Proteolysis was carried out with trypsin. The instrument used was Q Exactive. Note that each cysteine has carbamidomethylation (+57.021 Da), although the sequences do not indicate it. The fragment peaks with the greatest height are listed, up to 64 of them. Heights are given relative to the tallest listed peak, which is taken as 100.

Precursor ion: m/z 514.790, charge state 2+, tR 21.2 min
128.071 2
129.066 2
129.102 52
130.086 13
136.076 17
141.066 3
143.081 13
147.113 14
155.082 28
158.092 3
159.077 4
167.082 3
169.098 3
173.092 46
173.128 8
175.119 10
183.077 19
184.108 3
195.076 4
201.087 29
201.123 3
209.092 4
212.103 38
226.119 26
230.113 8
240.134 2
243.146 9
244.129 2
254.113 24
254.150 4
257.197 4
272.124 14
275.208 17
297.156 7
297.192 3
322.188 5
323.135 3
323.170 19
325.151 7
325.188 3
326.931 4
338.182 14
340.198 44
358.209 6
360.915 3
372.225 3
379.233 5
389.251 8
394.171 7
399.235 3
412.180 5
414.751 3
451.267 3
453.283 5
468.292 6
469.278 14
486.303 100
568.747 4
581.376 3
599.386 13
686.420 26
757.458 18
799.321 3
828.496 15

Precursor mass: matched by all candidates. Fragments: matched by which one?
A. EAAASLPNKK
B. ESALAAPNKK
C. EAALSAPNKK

It's A: EAAASLPNKK. Totals of matched b and y ions: 12 for A, 4 for B and 10 for C.

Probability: 99%
Peaks accounted for:
y1	147.113
y2	275.208
y3	389.251
y4	486.303
y5	599.386
y6	686.420
y7	757.458
y7++	379.233
y8	828.496
y8++	414.751
b2	201.087
b3	272.124
y1-H2O	129.102
y1-NH3	130.086
y2-H2O	257.197
y3-NH3	372.225
y4-H2O	468.292
y4-NH3	469.278
b2-H2O	183.077
b3-H2O	254.113
b4-H2O	325.151
b5-H2O	412.180
a2	173.092
a3	244.129
int AS-H2O	141.066
int AA	143.081
int AS	159.077
int SL-CO	173.128
int PN-CO	184.108
int SL	201.123
int PN	212.103
int AAS	230.113
int NK	243.146
int LPN	325.188
int PNK	340.198
int LPNK	453.283